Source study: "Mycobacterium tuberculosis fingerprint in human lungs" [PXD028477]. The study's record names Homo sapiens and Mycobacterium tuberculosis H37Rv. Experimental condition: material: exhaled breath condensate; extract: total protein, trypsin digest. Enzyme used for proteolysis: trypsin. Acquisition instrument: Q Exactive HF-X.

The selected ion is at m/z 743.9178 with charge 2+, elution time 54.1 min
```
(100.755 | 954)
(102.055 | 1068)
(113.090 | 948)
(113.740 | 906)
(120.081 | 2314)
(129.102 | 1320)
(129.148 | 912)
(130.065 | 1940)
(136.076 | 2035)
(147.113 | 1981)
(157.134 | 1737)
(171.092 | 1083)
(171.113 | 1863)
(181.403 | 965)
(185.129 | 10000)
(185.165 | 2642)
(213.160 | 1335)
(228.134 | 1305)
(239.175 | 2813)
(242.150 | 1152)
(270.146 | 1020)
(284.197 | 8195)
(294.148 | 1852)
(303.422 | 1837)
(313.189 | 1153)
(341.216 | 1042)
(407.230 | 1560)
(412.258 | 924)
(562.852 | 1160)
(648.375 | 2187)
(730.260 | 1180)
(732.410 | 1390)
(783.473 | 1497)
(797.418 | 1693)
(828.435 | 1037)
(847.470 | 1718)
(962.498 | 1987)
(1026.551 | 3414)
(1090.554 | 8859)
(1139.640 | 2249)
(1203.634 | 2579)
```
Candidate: IAVIGADGAAQLLM(ox)K (near certain, 99%)
Elemental formula: C65H115N17O20S | Precursor mass error: -1.0 ppm | Bond coverage: 9 of 14 | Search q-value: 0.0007 | Protein match: Biotin-dependent long chain acyl-coenzyme A carboxylase beta4 subunit (accD4, O53578) | Residues: 433-447 | Protein's organism: Mycobacterium tuberculosis | Observed mass: 1485.821 Da
Fragment annotation: 129.102 y1-H2O, 147.113 y1, 157.134 a2, 171.113 int AV, 185.129 b2, 185.165 int VI-CO, 213.160 int VI, 242.150 int QL, 284.197 b3, 294.148 y2, 313.189 int AQL, 341.216 int AVIG, 407.230 y3, 648.375 y5, 783.473 y8-CH4SO, 847.470 y8, 962.498 y9, 1026.551 y11-CH4SO, 1090.554 y11, 1139.640 y12-CH4SO, 1203.634 y12